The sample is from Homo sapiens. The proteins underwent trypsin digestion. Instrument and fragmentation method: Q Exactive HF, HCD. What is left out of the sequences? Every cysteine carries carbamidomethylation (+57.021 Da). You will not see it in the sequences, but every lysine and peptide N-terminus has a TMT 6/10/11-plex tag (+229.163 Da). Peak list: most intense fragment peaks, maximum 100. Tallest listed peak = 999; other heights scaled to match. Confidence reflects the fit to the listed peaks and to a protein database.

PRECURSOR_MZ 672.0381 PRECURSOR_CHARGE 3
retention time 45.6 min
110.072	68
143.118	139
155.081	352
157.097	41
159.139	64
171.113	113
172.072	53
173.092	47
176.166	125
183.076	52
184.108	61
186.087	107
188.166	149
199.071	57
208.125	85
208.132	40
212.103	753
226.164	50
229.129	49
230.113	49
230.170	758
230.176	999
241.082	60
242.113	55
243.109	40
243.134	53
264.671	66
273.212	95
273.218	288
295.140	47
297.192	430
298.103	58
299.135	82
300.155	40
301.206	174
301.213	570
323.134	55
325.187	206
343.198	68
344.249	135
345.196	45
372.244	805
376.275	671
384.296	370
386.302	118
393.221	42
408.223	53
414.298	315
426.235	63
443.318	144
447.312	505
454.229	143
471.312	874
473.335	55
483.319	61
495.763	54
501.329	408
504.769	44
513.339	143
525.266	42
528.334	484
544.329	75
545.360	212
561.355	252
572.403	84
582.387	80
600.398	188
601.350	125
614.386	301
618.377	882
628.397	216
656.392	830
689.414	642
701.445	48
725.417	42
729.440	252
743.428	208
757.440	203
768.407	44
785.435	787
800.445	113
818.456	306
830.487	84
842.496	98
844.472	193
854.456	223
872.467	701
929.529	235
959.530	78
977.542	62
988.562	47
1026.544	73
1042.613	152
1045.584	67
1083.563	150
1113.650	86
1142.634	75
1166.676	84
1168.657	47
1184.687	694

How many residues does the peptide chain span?
It has 17 residues.

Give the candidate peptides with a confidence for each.
AAVGQESPGGLEAGNAK - 99%

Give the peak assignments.
- 143.118: internal-AV-CO
- 155.081: internal-PG
- 157.097: internal-VG
- 171.113: internal-AV
- 172.072: internal-GN
- 186.087: internal-GQ
- 212.103: internal-PGG
- 230.170: tag ion
- 242.113: internal-SPG
- 243.109: internal-AGN
- 243.134: internal-LE
- 273.212: a1
- 299.135: internal-SPGG
- 300.155: internal-GLE
- 301.206: b1
- 325.187: internal-PGGL
- 344.249: a2
- 372.244: b2
- 376.275: y1
- 443.318: a3
- 447.312: y2
- 454.229: internal-PGGLE
- 471.312: b3
- 525.266: internal-PGGLEA
- 528.334: b4
- 544.329: y3-NH3
- 561.355: y3
- 601.350: y4-NH3
- 618.377: y4
- 628.397: a5
- 656.392: b5
- 689.414: y5
- 757.440: a6
- 768.407: b6-NH3
- 785.435: b6
- 800.445: y6-H2O
- 818.456: y6
- 844.472: a7
- 854.456: b7-H2O
- 872.467: b7
- 988.562: y8
- 1026.544: b9
- 1045.584: y9
- 1083.563: b10
- 1142.634: y10

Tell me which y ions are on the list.
y1, y2, y3, y4, y5, y6, y8, y9 and y10.

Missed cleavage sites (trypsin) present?
Zero missed sites.

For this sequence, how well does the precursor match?
Calculated m/z: 672.0372; error: +1.4 ppm.

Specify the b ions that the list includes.
b1, b2, b3, b4, b5, b6, b7, b9 and b10.